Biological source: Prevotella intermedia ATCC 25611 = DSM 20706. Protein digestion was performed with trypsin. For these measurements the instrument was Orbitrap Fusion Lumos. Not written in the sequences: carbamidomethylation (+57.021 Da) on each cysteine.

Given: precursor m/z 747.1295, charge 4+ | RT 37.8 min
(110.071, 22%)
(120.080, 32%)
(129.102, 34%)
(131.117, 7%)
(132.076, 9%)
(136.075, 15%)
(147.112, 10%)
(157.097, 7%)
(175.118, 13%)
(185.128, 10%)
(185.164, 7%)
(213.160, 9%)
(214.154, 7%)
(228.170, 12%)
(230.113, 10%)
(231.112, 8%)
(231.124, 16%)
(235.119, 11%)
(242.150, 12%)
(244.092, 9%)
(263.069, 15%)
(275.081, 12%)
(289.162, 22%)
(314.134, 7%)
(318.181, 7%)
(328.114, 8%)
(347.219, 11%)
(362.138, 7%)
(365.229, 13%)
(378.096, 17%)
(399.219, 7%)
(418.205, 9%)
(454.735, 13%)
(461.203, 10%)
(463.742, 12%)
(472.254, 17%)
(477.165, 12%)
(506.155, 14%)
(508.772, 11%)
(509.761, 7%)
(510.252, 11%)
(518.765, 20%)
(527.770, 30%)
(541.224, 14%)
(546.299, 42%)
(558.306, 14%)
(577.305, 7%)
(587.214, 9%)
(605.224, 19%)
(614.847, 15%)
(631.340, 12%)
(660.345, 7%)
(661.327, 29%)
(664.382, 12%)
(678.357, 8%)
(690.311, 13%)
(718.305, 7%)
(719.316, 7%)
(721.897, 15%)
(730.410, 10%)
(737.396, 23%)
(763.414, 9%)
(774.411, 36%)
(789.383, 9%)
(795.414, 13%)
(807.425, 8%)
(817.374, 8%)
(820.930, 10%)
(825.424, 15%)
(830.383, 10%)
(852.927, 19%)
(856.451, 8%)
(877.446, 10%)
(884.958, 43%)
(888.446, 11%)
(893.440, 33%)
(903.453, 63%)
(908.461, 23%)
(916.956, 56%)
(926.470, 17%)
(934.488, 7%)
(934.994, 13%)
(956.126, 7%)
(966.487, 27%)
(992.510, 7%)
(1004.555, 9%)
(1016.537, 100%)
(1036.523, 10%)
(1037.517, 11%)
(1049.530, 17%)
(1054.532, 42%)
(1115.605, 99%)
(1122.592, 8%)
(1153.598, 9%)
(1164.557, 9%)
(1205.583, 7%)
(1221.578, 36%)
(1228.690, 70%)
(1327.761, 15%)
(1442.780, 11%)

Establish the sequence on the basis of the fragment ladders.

Precursor (4+) at m/z 747.1295: neutral mass 2984.489 Da.

The y series goes from the C-terminus, and its starting value is water plus a proton (19.018):
y1 175.118: +156.100 = R
y2 289.162: +114.044 = N
y3 418.205: +129.043 = E
y4 546.299: +128.094 = K
y5 661.327: +115.028 = D
y6 774.411: +113.084 = L/I
y7 903.453: +129.042 = E
y8 1016.537: +113.084 = L/I
y9 1115.605: +99.068 = V
y10 1228.690: +113.085 = L/I
y11 1327.761: +99.071 = V
y12 1442.780: +115.019 = D
Gap from the last y ion to MH+: 1542.72 = a stretch that the mass alone does not identify

b ions, from the N-terminus, starting at a proton (1.007):
b2 228.170: +227.163 = perhaps K + V (order unknown)
b3 365.229: +137.059 = H
b? 678.357: +313.128 = a stretch that the mass alone does not identify
b? 825.424: +147.067 = F
b? 926.470: +101.046 = T
b? 1054.532: +128.062 = Q
b? 1153.598: +99.066 = V

Joining the ladders at b 1153.598 and y 1442.780: 390.13 = a stretch that the mass alone does not identify

These steps get as far as <gap 227.163>H<gap 313.128>FTQV<gap 390.13>DVLVLELDKENR, leaving the gaps open. Any L could be I.

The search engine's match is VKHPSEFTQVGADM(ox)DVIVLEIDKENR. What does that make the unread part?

- VK: calculated 227.163, observed 227.163
- PSE: calculated 313.127, observed 313.128
- GADM(ox): calculated 390.121, observed 390.13
Peptide mass: 2984.491 Da (calculated).

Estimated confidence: very high, 99%
Fragment assignments:
| m/z | ion |
|---|---|
| 175.118 | y_1+ |
| 289.162 | y_2+ |
| 418.205 | y_3+ |
| 546.299 | y_4+ |
| 661.327 | y_5+ |
| 774.411 | y_6+ |
| 903.453 | y_7+ |
| 1016.537 | y_8+ |
| 508.772 | y_8++ |
| 1115.605 | y_9+ |
| 558.306 | y_9++ |
| 1228.690 | y_10+ |
| 614.847 | y_10++ |
| 1327.761 | y_11+ |
| 664.382 | y_11++ |
| 1442.780 | y_12+ |
| 721.897 | y_12++ |
| 795.414 | y_13++ |
| 852.927 | y_14++ |
| 888.446 | y_15++ |
| 916.956 | y_16++ |
| 966.487 | y_17++ |
| 228.170 | b_2+ |
| 365.229 | b_3+ |
| 678.357 | b_6+ |
| 825.424 | b_7+ |
| 926.470 | b_8+ |
| 463.742 | b_8++ |
| 1054.532 | b_9+ |
| 527.770 | b_9++ |
| 1153.598 | b_10+ |
| 577.305 | b_10++ |
| 763.414 | y_13-CH4SO++ |
| 820.930 | y_14-CH4SO++ |
| 856.451 | y_15-CH4SO++ |
| 884.958 | y_16-CH4SO++ |
| 934.488 | y_17-CH4SO++ |
| 347.219 | b_3-H2O+ |
| 660.345 | b_6-H2O+ |
| 908.461 | b_8-H2O+ |
| 454.735 | b_8-H2O++ |
| 1036.523 | b_9-H2O+ |
| 518.765 | b_9-H2O++ |
| 129.102 | VG-CO internal |
| 157.097 | VG internal |
| 185.164 | VI-CO internal |
| 213.160 | VI internal |
| 230.113 | TQ internal |
| 235.119 | HP internal |
| 244.092 | EN internal |
| 263.069 | DM(ox) internal |
| 314.134 | PSE internal |
| 362.138 | M(ox)DV internal |
| 378.096 | DM(ox)D internal |
| 461.203 | PSEF internal |
| 477.165 | DM(ox)DV internal |
| 690.311 | PSEFTQ internal |
| 110.071 | imm H |
| 120.080 | imm F |
| 934.994 | y_17-CH4SO++ iso1 |